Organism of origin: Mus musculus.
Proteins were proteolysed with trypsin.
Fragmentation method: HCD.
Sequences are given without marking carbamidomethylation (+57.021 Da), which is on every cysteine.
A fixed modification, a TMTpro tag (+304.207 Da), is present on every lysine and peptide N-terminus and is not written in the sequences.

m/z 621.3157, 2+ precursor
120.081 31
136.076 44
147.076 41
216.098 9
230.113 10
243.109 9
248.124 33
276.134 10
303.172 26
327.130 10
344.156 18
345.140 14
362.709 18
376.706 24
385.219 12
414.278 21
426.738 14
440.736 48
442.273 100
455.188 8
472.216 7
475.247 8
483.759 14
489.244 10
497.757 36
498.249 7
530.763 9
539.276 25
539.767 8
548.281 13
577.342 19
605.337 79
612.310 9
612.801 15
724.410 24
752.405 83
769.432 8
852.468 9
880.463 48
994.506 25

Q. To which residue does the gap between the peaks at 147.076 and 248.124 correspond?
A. With a residue mass of 101.048, threonine (T) matches the gap of 101.048.

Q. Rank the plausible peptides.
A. HYFQNTQ
Estimated confidence: high, 99%

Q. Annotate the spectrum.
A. [(147.08, "y1"), (248.12, "y2"), (442.27, "b1"), (605.34, "b2"), (752.41, "b3"), (880.46, "b4"), (440.74, "b4^2"), (994.51, "b5"), (497.76, "b5^2"), (548.28, "b6^2"), (230.11, "y2-H2O"), (344.16, "y3-H2O"), (345.14, "y3-NH3"), (472.22, "y4-H2O"), (489.24, "b5-NH3^2"), (539.28, "b6-H2O^2"), (539.77, "b6-NH3^2"), (414.28, "a1"), (577.34, "a2"), (724.41, "a3"), (852.47, "a4"), (612.31, "p-H2O^2"), (612.80, "p-NH3^2"), (216.10, "internal NT"), (243.11, "internal QN"), (276.13, "internal FQ"), (120.08, "immonium F"), (136.08, "immonium Y")]

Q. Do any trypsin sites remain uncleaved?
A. No missed sites.

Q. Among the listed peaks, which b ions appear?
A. b1, b2, b3, b4, b5 and b6.

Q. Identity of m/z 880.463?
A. That's b4 at m/z 880.463, in other words the first 4 residues (HYFQ), charge 1+.

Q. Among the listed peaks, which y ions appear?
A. y1 and y2.